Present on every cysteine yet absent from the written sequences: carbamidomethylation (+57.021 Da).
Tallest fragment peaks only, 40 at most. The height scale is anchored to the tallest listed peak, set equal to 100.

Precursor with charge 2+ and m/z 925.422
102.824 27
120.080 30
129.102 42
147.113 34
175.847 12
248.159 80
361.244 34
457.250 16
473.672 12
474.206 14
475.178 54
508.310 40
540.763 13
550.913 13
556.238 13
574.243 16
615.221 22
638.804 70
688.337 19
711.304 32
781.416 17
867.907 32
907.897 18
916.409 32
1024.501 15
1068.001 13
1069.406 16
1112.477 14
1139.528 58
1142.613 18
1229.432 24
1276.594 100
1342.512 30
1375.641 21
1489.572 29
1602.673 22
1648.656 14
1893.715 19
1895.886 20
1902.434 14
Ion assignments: y1 +K (147.113) | y2 +T (248.159) | y3 +L (361.244) | y4 +F (508.310) | y6 +CI (781.416) | y8 +QD (1024.501) | y9 +D (1139.528) | y10 +H (1276.594) | y10^2 (638.804) | y11 +V (1375.641) | y11^2 (688.337) | y15^2 (867.907) | b5 (475.178) | b6 +V (574.243) | b7 +H (711.304) | b10 +DQD (1069.406) | b11 +C (1229.432) | b11^2 (615.221) | b12 +I (1342.512) | b13 +F (1489.572) | b14 +L (1602.673) | y1-H2O (129.102) | b6-H2O (556.238) | parent-H2O^2 (916.409) | immonium F (120.080)
Plausible peptides:
1) DSSNAVHDQDCIFLTK - 99%
Modifications: only the fixed ones; Calculated mass: 1848.8312 Da; Measured neutral mass: 1848.829 Da; Order not shown by the fragments: S2-A5, Q9-D10

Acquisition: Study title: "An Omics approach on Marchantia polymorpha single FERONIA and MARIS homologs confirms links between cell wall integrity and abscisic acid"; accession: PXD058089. Taxon: Marchantia polymorpha. Sample details: run type: fraction series; material: thallus with rhizoids; pooled conditions: Tak-1, Tak-2, Mpfer-1, Mpmri-1; extract: strong cation exchange fractionation; fraction: SCX fraction 5. Proteins were subjected to digestion with trypsin. Mass spectrometer Q Exactive Plus, fragmentation HCD.